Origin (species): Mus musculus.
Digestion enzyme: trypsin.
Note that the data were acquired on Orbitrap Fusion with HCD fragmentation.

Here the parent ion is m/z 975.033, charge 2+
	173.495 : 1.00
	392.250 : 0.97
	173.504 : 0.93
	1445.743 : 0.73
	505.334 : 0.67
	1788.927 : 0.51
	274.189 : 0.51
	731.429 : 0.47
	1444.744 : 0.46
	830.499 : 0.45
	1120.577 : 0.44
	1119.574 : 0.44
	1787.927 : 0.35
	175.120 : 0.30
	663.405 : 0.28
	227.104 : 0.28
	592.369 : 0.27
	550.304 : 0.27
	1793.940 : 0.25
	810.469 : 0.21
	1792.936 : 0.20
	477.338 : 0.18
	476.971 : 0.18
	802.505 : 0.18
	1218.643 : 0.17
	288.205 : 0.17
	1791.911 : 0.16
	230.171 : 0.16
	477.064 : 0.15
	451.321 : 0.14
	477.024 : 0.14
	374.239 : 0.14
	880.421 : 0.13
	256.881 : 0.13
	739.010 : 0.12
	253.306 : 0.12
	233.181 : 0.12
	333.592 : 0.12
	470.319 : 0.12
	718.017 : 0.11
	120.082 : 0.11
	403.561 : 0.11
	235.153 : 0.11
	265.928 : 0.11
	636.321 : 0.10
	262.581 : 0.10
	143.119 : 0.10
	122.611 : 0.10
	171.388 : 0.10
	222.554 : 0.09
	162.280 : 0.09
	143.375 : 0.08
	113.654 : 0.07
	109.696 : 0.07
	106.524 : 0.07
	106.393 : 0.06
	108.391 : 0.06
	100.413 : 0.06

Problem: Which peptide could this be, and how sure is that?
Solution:
1) [+304.2071]-SLPEVPETIEFEVR	99%

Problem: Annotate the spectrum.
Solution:
b1 392.250
y12 isotope 1445.743
b2 505.334
y2 274.189
b4 731.429
y12 1444.744
b5 830.499
y9 isotope 1120.577
y9 1119.574
y1 175.120
y4 550.304
a2 477.338
a5 802.505
y10 1218.643
Imm-F 120.082

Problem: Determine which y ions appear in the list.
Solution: y1, y2, y4, y9, y10 and y12.

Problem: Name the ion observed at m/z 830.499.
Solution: At m/z 830.499: b5, corresponding to the first 5 residues (SLPEV), charge 1+.

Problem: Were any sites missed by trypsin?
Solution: Missed sites: 0.

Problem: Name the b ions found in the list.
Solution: b1, b2, b4 and b5.